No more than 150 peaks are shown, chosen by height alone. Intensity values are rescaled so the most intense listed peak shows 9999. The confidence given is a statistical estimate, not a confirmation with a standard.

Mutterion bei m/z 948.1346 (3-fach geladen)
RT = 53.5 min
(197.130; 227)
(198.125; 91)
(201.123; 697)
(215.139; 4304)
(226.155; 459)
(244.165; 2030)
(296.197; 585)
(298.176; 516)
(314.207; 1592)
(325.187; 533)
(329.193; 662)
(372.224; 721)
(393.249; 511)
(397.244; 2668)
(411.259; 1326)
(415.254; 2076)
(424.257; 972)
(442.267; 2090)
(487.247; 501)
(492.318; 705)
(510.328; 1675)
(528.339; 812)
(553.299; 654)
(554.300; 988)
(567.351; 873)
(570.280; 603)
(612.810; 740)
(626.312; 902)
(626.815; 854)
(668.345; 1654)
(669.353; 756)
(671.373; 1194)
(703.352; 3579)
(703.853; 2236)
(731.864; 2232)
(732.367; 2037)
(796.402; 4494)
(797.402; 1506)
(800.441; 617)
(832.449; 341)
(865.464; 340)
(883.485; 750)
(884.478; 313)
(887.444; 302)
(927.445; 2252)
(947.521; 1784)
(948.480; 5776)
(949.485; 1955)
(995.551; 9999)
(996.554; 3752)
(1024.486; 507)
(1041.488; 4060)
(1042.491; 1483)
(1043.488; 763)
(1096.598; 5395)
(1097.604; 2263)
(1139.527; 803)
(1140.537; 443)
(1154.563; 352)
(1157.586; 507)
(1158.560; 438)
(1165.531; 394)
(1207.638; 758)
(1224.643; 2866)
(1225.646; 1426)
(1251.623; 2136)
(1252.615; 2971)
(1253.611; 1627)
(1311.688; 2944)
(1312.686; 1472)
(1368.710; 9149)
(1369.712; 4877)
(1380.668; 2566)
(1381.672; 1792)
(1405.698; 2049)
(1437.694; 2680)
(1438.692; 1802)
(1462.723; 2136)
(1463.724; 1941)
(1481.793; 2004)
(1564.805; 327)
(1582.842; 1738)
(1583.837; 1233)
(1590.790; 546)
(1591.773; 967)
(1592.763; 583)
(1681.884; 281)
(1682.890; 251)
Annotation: 329.193 y3, 554.300 y5, 668.345 y7, 796.402 y9, 927.445 y10, 1041.488 y11, 1154.563 y12, 1251.623 y13, 626.312 y13^2, 1405.698 y15, 703.352 y15^2, 1462.723 y16, 731.864 y16^2, 1590.790 y17, 1139.527 b13, 1252.615 b14, 1380.668 b15, 1437.694 b16, 1591.773 b18, 325.187 internal PIN, 626.815 y13^2+i, 669.353 y7+i, 703.853 y15^2+i, 732.367 y16^2+i, 797.402 y9+i, 1042.491 y11+i, 1043.488 y11+2i, 1140.537 b13+i, 1253.611 b14+i, 1381.672 b15+i, 1438.692 b16+i, 1463.724 y16+i
Rank 1: GPGPSSRGPMTGGIQGPGPINMGAGGPQGPR, 90%
Formula: C118H192N40O38S2 | Precursor mass error: +2.0 ppm | Matched intensity: 37% | Cleavages seen: 12 of 30 | Protein's organism: Mus musculus | Measured neutral mass: 2841.382 Da
Probably mixed in: TLVTLGSQTPVQTQPTPK/2 at m/z 948.53, with 215.139 b2, 244.165 y2, 314.207 b3, 415.254 b4, 442.267 y4, 528.339 b5, 671.373 y6, 995.551 y9, 1096.598 y10, 1311.688 y12, 1368.710 y13, 1481.793 y14, 1582.842 y15

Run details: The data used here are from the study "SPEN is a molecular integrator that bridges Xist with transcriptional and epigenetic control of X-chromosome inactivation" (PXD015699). Biological source: Mus musculus. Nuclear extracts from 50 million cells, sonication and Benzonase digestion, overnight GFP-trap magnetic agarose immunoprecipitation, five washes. Sample details: material: nuclear extract; extract: GFP-trap immunoprecipitate. The proteins were cleaved with trypsin. Note that the data were acquired on Q Exactive HF-X with HCD fragmentation.